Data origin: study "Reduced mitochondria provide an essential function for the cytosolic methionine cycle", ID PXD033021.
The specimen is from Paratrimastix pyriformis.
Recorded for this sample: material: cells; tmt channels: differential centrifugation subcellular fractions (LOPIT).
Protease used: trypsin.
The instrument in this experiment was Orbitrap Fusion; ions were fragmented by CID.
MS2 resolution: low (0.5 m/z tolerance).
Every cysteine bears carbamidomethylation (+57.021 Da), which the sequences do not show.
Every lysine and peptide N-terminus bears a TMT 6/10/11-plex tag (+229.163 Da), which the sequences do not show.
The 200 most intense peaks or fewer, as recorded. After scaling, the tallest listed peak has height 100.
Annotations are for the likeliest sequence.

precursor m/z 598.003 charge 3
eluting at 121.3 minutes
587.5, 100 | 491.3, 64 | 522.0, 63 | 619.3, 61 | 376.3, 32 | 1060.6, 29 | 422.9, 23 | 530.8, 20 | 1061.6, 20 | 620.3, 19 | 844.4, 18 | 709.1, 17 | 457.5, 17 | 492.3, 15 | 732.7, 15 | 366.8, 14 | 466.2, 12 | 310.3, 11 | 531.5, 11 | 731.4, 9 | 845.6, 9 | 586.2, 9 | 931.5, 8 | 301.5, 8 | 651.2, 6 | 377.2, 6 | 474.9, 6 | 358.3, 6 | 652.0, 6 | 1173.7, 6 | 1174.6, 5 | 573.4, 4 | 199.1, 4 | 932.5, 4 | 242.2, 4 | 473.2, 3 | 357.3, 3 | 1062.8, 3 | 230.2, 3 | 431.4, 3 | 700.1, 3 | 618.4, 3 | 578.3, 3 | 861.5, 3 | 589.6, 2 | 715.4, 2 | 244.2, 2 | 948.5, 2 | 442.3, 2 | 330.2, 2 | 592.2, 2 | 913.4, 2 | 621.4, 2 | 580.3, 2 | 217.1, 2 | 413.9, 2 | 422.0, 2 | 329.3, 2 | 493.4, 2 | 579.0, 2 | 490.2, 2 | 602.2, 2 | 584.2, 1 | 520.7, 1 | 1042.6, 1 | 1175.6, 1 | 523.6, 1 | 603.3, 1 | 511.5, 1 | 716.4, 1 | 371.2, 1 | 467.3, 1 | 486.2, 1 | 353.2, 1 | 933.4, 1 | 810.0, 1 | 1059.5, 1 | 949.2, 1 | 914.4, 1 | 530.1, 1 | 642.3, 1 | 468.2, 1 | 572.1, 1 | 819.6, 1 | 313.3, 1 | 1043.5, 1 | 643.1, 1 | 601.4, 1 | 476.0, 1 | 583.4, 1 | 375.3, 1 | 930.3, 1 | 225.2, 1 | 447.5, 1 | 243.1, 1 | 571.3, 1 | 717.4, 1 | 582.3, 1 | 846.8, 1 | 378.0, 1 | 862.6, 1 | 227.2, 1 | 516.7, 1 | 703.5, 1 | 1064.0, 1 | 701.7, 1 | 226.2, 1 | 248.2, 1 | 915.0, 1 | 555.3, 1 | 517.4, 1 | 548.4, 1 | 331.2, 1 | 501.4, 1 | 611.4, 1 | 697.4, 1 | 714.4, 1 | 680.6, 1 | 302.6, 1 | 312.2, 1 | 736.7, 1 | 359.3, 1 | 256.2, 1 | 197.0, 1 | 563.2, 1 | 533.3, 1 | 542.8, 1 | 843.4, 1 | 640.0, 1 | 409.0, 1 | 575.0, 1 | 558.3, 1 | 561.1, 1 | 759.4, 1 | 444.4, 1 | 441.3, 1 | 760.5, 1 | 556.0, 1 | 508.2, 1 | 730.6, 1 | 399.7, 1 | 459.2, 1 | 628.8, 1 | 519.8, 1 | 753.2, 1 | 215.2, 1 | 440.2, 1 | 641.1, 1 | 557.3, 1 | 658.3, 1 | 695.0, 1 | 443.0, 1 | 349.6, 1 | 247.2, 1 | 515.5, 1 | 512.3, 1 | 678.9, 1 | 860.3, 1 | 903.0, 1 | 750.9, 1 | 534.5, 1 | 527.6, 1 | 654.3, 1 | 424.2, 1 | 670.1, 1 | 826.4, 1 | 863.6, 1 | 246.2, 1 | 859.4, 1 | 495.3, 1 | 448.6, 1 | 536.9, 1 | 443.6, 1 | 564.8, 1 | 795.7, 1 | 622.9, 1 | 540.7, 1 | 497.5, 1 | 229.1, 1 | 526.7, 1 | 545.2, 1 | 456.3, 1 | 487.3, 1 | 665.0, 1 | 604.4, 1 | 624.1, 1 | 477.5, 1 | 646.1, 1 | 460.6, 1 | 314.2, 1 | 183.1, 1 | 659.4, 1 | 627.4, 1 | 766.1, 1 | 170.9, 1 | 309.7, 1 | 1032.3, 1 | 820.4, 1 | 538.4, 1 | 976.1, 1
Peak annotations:
mz,ion
310.3,y3²⁺
358.3,y1-H2O
359.3,y1-H2O isotope
366.8,y4²⁺
376.3,y1
377.2,y1 isotope
422.9,b5²⁺
431.4,y5²⁺
442.3,b2
457.5,b6-H2O²⁺
473.2,y2-H2O
474.9,y6²⁺
491.3,y2
492.3,y2 isotope
522.0,b7-H2O²⁺
530.8,b7²⁺
531.5,y7²⁺
578.3,b8-H2O²⁺
587.5,b8²⁺
619.3,y3
620.3,y3 isotope
709.1,b10²⁺
715.4,y4-NH3
716.4,y4-NH3 isotope
731.4,b4
732.7,y10²⁺
844.4,b5 or y5-NH3
861.5,y5
862.6,y5 isotope
913.4,b6-H2O
914.4,b6-H2O isotope
931.5,b6
932.5,b6 isotope
948.5,y6
1060.6,b7
1173.7,b8
1174.6,b8 isotope
Best hit: VLCELSELQDK (high, 99%)
Mods: only the fixed ones
Chemical formula: C72[13C]8H136N16[15N]2O25S
Monoisotopic mass: 1790.9854 Da
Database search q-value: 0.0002
Protein: T-complex protein 1 subunit alpha (PAPYR_5916, A0ABQ8UGI0)
Species: Paratrimastix pyriformis
Neutral mass: 1790.987 Da